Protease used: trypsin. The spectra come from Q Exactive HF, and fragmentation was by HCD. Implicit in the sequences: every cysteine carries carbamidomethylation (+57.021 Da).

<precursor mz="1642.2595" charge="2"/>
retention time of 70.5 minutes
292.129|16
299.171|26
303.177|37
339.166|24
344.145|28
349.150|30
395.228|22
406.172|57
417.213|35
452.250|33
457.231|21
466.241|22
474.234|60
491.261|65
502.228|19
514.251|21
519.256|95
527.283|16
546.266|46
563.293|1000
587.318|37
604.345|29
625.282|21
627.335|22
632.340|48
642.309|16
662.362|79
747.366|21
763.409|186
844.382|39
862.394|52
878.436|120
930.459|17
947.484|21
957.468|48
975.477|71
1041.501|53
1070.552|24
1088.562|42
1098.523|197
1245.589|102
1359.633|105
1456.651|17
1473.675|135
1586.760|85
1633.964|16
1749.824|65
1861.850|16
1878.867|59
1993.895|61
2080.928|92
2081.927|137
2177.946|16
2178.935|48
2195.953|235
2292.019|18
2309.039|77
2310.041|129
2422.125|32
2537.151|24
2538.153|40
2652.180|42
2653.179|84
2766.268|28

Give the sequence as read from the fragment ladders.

Precursor (2+) at m/z 1642.2595: neutral mass 3282.504 Da.

In the y series, reading runs from the C-terminus and begins at water plus a proton (19.018):
y2 303.177: +284.159 = tentatively Q + R, order unknown
y3 466.241: +163.064 = Y
y4 563.293: +97.052 = P
y5 662.362: +99.069 = V
y6 763.409: +101.047 = T
y7 878.436: +115.027 = D
y8 1041.501: +163.065 = Y
y9 1098.523: +57.022 = G
y10 1245.589: +147.066 = F
y11 1359.633: +114.044 = N
y12 1473.675: +114.042 = N
y13 1586.760: +113.085 = L/I
y14 1749.824: +163.064 = Y
y15 1878.867: +129.043 = E
y16 1993.895: +115.028 = D
y17 2080.928: +87.033 = S
y18 2195.953: +115.025 = a gap consistent with D
y19 2309.039: +113.086 = L/I
y20 2422.125: +113.086 = L/I
y21 2537.151: +115.026 = D
y22 2652.180: +115.029 = D
From the final y ion to the whole peptide (MH+): 631.33 = an unassigned stretch

The b ladder begins at 1.007 (a proton) and is read from the N-terminus:
b(n) 349.150: +348.143 = an unassigned stretch
b(n) 406.172: +57.022 = G
b(n) 519.256: +113.084 = L/I
b(n) 632.340: +113.084 = L/I
b(n) 747.366: +115.026 = D
b(n) 862.394: +115.028 = D
b(n) 975.477: +113.083 = L/I
b(n) 1088.562: +113.085 = L/I

So far the sequence reads <gap 348.143>GLLDDLL<gap 115.025>SDEYLNNFGYDTVPY<gap 284.159>, with masses in place of the unread parts. L stands for leucine or isoleucine, which have the same mass.

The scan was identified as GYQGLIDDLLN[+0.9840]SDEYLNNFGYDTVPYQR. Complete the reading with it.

348.143 Da is GYQ, whose residues add up to 348.143.
115.025 Da is N[+0.9840], whose residues add up to 115.027.
284.159 Da is QR, whose residues add up to 284.160.
Peptide mass: 3282.499 Da (calculated).

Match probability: 0.95
Fragment matches: 292.13 (int. YQ) | 299.17 (int. QGL) | 303.18 (y2) | 344.15 (int. IDD) | 349.15 (b3) | 406.17 (b4) | 457.23 (int. LIDD) | 466.24 (y3) | 491.26 (a5) | 502.23 (b5-NH3) | 519.26 (b5) | 546.27 (y4-NH3) | 563.29 (y4) | 604.35 (a6) | 632.34 (b6) | 662.36 (y5) | 747.37 (b7) | 763.41 (y6) | 844.38 (b8-H2O) | 862.39 (b8) | 878.44 (y7) | 947.48 (a9) | 957.47 (b9-H2O) | 975.48 (b9) | 1041.50 (y8) | 1070.55 (b10-H2O) | 1088.56 (b10) | 1098.52 (y9) | 1245.59 (y10) | 1359.63 (y11) | 1456.65 (y12-NH3) | 1473.68 (y12) | 1586.76 (y13) | 1749.82 (y14) | 1861.85 (y15-NH3) | 1878.87 (y15) | 1993.90 (y16) | 2080.93 (y17) | 2081.93 (y17 iso1) | 2177.95 (y18-H2O) | 2178.94 (y18-NH3) | 2195.95 (y18) | 2292.02 (y19-NH3) | 2309.04 (y19) | 2310.04 (y19 iso1) | 2422.13 (y20) | 2537.15 (y21) | 2538.15 (y21 iso1) | 2652.18 (y22) | 2653.18 (y22 iso1)